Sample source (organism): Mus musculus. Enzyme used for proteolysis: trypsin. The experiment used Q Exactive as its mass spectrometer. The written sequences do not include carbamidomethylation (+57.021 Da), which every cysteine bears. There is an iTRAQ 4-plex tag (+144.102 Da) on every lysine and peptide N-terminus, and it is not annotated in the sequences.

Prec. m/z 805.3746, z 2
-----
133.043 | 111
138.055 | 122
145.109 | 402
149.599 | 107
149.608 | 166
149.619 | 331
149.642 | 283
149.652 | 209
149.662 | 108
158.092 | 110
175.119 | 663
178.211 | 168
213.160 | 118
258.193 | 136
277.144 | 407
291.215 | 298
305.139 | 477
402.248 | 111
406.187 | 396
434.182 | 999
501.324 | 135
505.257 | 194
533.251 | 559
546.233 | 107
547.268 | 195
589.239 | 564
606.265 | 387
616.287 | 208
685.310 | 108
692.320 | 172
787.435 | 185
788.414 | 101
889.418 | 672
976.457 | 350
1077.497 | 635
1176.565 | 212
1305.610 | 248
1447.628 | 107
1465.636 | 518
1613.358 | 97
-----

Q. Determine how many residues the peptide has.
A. A total of 13 residues.

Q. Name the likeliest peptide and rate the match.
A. {"CEVTSPSVPSSCR": 0.99}

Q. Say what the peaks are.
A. 133.043 is immonium C(cam), 145.109 is whole tag, 158.092 is y1-NH3, 175.119 is y1, 277.144 is a1, 305.139 is b1, 406.187 is a2, 434.182 is b2, 505.257 is a3, 533.251 is b3, 589.239 is y5-NH3, 606.265 is y5, 616.287 is b4-H2O, 889.418 is y8, 976.457 is y9, 1077.497 is y10, 1176.565 is y11, 1305.610 is y12

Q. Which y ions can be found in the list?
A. y1, y5, y8, y9, y10, y11 and y12.

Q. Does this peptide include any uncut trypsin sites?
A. No site was missed.